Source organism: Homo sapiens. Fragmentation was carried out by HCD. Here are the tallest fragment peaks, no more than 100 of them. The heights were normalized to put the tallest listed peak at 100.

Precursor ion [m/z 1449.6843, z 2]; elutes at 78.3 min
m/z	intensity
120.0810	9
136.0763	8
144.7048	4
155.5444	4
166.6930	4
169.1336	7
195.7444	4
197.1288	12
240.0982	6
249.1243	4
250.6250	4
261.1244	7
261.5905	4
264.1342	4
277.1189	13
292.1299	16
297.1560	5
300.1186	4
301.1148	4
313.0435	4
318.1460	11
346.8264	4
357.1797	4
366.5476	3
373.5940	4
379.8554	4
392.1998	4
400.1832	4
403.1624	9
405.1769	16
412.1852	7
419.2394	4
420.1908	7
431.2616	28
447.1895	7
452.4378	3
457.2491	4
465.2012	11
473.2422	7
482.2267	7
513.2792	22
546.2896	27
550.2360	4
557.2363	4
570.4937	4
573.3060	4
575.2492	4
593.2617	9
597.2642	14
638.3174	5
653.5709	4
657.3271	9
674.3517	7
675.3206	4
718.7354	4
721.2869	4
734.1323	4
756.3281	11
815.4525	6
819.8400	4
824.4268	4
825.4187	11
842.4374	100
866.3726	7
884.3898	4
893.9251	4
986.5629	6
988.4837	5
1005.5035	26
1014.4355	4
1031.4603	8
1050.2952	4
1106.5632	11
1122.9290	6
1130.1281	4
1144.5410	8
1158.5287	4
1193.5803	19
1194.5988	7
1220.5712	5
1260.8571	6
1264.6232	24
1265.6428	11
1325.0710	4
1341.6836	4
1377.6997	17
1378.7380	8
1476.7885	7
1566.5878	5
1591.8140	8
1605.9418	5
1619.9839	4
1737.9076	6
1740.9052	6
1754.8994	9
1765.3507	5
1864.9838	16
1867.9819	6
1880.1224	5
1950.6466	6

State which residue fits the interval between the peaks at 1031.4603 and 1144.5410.
They sit 113.0807 apart, and that matches leucine or isoleucine (L/I) (residue mass 113.0841).

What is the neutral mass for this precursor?
By the relation M = (m/z − 1.00728) × 2, M is 2897.354 Da.

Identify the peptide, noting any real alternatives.
STFEQYQFLYDVIASTYPAQN(deam)GQVK - 90%

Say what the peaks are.
imm(F) = 120.0810, imm(Y) = 136.0763, int. TF = 249.1243, int. YP = 261.1244, int. QY-CO = 264.1342, int. FE = 277.1189, int. QY = 292.1299, int. PAQ = 297.1560, int. QN(deam)G = 301.1148, b3-H2O = 318.1460, int. N(deam)GQV = 400.1832, int. FEQ = 405.1769, int. PAQN(deam) = 412.1852, int. QYQ = 420.1908, y4 = 431.2616, b4-H2O = 447.1895, b4 = 465.2012, y5 = 546.2896, b5-H2O = 575.2492, b5 = 593.2617, int. PAQN(deam)GQ = 597.2642, y6-NH3 = 657.3271, y6 = 674.3517, b6 = 756.3281, y8-NH3 = 825.4187, y8 = 842.4374, b7-H2O = 866.3726, b7 = 884.3898, y9-NH3 = 988.4837, y9 = 1005.5035, b8-NH3 = 1014.4355, b8 = 1031.4603, y10 = 1106.5632, b9 = 1144.5410, y11 = 1193.5803, y12 = 1264.6232, y13 = 1377.6997, y14 = 1476.7885, y15 = 1591.8140, y16 = 1754.8994, y17 = 1867.9819

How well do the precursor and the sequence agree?
Theoretical m/z 1449.6953; mass error -7.6 ppm.

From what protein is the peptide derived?
Receptor-type tyrosine-protein phosphatase C (PTPRC, P08575), residues 1213 to 1237.